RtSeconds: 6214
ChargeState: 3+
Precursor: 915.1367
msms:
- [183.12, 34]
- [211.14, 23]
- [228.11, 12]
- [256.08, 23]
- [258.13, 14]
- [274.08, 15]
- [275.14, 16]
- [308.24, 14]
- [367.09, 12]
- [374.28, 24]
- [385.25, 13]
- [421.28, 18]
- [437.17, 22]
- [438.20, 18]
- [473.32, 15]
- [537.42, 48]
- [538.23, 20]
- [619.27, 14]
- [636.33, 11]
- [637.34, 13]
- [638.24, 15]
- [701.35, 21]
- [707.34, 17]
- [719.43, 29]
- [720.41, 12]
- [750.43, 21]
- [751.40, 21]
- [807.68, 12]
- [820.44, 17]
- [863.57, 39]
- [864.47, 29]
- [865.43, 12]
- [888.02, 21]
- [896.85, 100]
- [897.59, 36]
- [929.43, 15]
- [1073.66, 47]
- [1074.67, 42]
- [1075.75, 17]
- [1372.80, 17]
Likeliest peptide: DSAYVTWEPPIID[Dehydrated]GGSPIINYVVQK (possible) / DSAYVTWEPPIIDGGS[Dehydrated]PIINYVVQK (unlikely)
Positional isomers that this scan does not fully resolve.
Precursor neutral mass: 2742.388 Da
Peak assignments for the leading candidate:
b3-H2O 256.08
y2-NH3 258.13
b3 274.08
y2 275.14
y3 374.28
b4 437.17
y4 473.32
y9(2+) 537.42
b6-H2O or y5-NH3 619.27
y5 636.33
b6 637.34
y12(2+) 638.24
y6 750.43
y7 863.57
y17(2+) 896.85
y9 1073.66
b12 1372.80

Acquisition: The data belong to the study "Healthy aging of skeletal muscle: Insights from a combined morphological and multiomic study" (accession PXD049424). This sample is of Homo sapiens origin. Experimental condition: material: skeletal muscle biopsy; clinical group: healthy (no neuromuscular disorder); extract: whole tissue protein lysate, tryptic digest. The digest was prepared with trypsin. Instrument: Orbitrap Fusion Lumos (fragmentation by HCD). Fragment tolerance: 0.5 m/z.